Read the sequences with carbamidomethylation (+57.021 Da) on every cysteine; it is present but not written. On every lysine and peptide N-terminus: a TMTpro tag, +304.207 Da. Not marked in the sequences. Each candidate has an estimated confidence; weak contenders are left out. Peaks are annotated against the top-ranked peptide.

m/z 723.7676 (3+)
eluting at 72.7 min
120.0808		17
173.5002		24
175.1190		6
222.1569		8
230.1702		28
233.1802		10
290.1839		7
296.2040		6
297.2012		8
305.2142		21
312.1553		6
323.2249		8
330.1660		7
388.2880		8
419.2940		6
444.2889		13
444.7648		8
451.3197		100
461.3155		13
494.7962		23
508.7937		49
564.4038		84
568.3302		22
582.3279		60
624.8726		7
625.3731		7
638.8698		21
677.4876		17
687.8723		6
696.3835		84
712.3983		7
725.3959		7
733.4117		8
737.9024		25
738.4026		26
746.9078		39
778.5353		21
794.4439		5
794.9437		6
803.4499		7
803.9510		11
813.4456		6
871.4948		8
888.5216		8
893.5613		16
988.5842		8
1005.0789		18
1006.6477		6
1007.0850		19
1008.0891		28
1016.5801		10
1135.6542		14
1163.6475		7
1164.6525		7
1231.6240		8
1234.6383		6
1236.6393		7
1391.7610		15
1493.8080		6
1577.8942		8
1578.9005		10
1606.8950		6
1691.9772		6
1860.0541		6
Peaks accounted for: 451.3197 y1 | 564.4038 y2 | 677.4876 y3 | 778.5353 y4 | 893.5613 y5 | 1006.6477 y6 | 461.3155 b1 | 888.5216 b5 | 444.7648 b5^2 | 1016.5801 b6 | 508.7937 b6^2 | 1163.6475 b7 | 582.3279 b7^2 | 638.8698 b8^2 | 1391.7610 b9 | 696.3835 b9^2 | 746.9078 b10^2 | 803.4499 b11^2 | 871.4948 b5-17 | 687.8723 b9-17^2 | 737.9024 b10-18^2 | 794.4439 b11-18^2 | 794.9437 b11-17^2 | 988.5842 a6 | 1135.6542 a7 | 312.1553 int IDT-18 | 330.1660 int IDT | 120.0808 Imm-F | 305.2142 tag ion | 738.4026 b10-18^2 iso1 | 803.9510 b11^2 iso1 | 1164.6525 b7 iso1
First choice: RPTTQQFIDTIIK
P(correct): 0.99
Molecular formula: C86[13C]14H167N21[15N]4O27 | Monoisotopic mass: 2168.2814 Da | Matched intensity: 68% | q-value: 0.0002 | Source protein: BMP/retinoic acid-inducible neural-specific protein 1 (Brinp1, Q925T8) | Species: Rattus norvegicus

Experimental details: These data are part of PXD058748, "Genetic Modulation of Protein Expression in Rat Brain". The biological material was derived from Rattus norvegicus. Recorded for this sample: material: whole brain. Protease: trypsin. Fragmentation by HCD; spectra measured on Orbitrap Fusion.